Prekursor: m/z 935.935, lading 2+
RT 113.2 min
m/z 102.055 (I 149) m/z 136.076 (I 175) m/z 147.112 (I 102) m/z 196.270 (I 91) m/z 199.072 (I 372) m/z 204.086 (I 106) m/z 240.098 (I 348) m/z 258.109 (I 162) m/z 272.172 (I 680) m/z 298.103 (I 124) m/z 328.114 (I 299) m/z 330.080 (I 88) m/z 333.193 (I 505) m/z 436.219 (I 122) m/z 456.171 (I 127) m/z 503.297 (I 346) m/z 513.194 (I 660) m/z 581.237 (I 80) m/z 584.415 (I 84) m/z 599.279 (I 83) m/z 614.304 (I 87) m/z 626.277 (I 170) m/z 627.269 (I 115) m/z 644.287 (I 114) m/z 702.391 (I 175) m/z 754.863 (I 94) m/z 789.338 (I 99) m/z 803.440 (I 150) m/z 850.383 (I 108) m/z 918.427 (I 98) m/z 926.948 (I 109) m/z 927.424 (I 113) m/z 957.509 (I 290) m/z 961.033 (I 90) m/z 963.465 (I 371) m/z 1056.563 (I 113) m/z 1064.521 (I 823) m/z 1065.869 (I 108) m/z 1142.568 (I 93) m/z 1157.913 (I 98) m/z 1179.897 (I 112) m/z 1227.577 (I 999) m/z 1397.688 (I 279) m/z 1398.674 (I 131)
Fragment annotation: 147.11 -> y1 +K, 333.19 -> y2 +W, 503.30 -> y4 +GI, 702.39 -> y6 +AQ, 803.44 -> y7 +T, 963.47 -> y8 +C(cam), 1064.52 -> y9 +T, 1227.58 -> y10 +Y, 614.30 -> y10^2, 1397.69 -> y12 +GL, 644.29 -> b6, 754.86 -> y13-NH3^2, 199.07 -> b2-H2O, 328.11 -> b3-H2O, 456.17 -> b4-H2O, 513.19 -> b5-H2O, 626.28 -> b6-H2O, 627.27 -> b6-NH3, 789.34 -> b7-H2O, 102.06 -> a1, 927.42 -> precursor-NH3^2, 240.10 -> internal EQ-H2O, 258.11 -> internal EQ, 136.08 -> imm Y
Match: ESEQGLYTC(cam)TAQGIWK
Estimated confidence: 99%
Mods: carbamidomethylation on C9 | Chemical formula: C81H123N21O28S | Bond coverage: 9 of 15 | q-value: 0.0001 | From protein: complement subcomponent C1r (C1R, A0A1D5QCT0) | Species: Macaca mulatta | Measured neutral mass: 1869.855 Da | Stretches of unproven order: E1-Q4, G5-L6, A11-Q12, G13-I14

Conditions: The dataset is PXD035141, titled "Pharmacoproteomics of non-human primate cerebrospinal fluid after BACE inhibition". Species sampled: Macaca mulatta. Sample conditions: material: cerebrospinal fluid. Digestion protease: trypsin. Setup: Q Exactive, HCD.